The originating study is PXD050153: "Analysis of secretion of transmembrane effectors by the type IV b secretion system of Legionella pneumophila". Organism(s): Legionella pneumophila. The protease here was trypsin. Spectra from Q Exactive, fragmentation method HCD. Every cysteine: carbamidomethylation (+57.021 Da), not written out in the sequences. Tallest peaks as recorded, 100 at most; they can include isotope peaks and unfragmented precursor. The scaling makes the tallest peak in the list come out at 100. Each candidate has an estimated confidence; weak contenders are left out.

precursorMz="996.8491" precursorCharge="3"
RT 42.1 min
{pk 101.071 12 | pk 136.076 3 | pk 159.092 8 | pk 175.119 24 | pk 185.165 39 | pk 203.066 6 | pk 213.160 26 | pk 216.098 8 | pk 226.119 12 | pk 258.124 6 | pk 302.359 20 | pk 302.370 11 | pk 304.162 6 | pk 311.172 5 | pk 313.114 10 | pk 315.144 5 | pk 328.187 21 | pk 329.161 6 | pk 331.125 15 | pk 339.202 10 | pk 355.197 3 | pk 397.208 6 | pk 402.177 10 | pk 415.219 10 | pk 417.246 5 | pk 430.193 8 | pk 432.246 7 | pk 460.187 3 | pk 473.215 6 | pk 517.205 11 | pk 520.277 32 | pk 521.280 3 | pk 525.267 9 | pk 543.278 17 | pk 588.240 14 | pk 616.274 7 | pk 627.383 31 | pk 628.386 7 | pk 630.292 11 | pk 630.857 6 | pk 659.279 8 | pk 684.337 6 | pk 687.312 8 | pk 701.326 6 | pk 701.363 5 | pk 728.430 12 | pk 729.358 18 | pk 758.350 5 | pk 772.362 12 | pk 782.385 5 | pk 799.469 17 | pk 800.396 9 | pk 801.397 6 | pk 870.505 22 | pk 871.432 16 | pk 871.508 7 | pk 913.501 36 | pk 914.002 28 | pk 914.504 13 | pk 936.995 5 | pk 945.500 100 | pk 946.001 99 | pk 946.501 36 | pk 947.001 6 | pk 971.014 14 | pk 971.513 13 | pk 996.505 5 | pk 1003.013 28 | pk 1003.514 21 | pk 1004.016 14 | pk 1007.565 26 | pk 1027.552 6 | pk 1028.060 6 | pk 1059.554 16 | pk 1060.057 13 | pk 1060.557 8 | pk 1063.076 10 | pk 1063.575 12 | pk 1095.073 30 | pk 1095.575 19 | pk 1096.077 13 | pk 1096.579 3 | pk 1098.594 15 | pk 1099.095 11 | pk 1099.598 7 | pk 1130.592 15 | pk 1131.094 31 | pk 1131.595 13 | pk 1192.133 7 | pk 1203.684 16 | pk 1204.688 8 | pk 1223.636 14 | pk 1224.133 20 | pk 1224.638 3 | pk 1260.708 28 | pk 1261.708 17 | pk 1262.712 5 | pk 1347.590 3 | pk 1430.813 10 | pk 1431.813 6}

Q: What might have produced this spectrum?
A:
1. IVDSQWAALDPSQM[Oxidation]GLGPVHAATPILER (confidence 99%)

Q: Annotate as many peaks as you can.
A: 101.071 imm(Q), 159.092 imm(W), 175.119 y1, 185.165 a2, 203.066 int. DS, 213.160 b2, 216.098 int. SQ, 258.124 int. WA, 304.162 y2, 313.114 int. DSQ-H2O, 315.144 int. QW, 328.187 b3, 329.161 int. WAA, 331.125 int. DSQ, 397.208 b4-H2O, 402.177 int. SQW, 415.219 b4, 417.246 y3, 430.193 int. VDSQ, 460.187 int. PSQM[Oxidation], 473.215 int. SQWA, 517.205 int. DSQW, 525.267 b5-H2O, 543.278 b5, 627.383 y5, 628.386 y5 M+1, 630.292 int. PSQM[Oxidation]GL, 630.857 y12++, 701.363 a6, 728.430 y6, 729.358 b6, 782.385 b7-H2O, 799.469 y7, 800.396 b7, 801.397 b7 M+1, 870.505 y8, 871.432 b8, 871.508 y8 M+1, 913.501 y18-CH4SO++, 914.002 y18-CH4SO++ M+1, 914.504 y18-CH4SO++ M+2, 945.500 y18++, 946.001 y18++ M+1, 946.501 y18++ M+2, 947.001 y18++ M+3, 971.014 y19-CH4SO++, 971.513 y19-CH4SO++ M+1, 1003.013 y19++, 1003.514 y19++ M+1, 1004.016 y19++ M+2, 1007.565 y9, 1027.552 y20-CH4SO++, 1028.060 y20-CH4SO++ M+1, 1059.554 y20++, 1060.057 y20++ M+1, 1060.557 y20++ M+2, 1063.076 y21-CH4SO++, 1063.575 y21-CH4SO++ M+1, 1095.073 y21++, 1095.575 y21++ M+1, 1096.077 y21++ M+2, 1096.579 y21++ M+3, 1098.594 y22-CH4SO++, 1099.095 y22-CH4SO++ M+1, 1099.598 y22-CH4SO++ M+2, 1130.592 y22++, 1131.094 y22++ M+1, 1131.595 y22++ M+2, 1203.684 y11, 1204.688 y11 M+1, 1223.636 y23++, 1224.133 y23++ M+1, 1224.638 y23++ M+2, 1260.708 y12, 1261.708 y12 M+1, 1262.712 y12 M+2, 1430.813 y14, 1431.813 y14 M+1